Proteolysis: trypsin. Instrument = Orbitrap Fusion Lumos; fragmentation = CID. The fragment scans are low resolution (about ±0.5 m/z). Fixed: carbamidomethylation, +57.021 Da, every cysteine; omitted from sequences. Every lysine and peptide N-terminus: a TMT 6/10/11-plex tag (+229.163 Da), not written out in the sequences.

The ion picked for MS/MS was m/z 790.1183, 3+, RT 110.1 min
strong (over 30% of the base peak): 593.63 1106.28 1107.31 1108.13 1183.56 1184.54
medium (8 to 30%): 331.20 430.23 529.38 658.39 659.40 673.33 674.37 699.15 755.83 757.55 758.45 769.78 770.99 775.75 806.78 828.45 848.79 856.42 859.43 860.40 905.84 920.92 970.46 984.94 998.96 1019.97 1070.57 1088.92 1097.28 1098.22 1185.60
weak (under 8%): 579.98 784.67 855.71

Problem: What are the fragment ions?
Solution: 331.20 is b1, 430.23 is b2, 529.38 is b3, 593.63 is b7^2, 658.39 is b4, 659.40 is b4 isotope, 673.33 is y5, 674.37 is y5 isotope, 699.15 is b9^2, 755.83 is b10^2, 757.55 is b5, 770.99 is y11^2, 806.78 is y12^2, 828.45 is b6, 848.79 is b12^2, 856.42 is y13^2, 859.43 is y7, 905.84 is b13^2, 920.92 is y14^2, 970.46 is y15^2, 998.96 is b14^2, 1019.97 is y16^2, 1183.56 is y10

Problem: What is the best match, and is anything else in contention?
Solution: TVVEVAKPNIGENWPTR
Match probability: 99%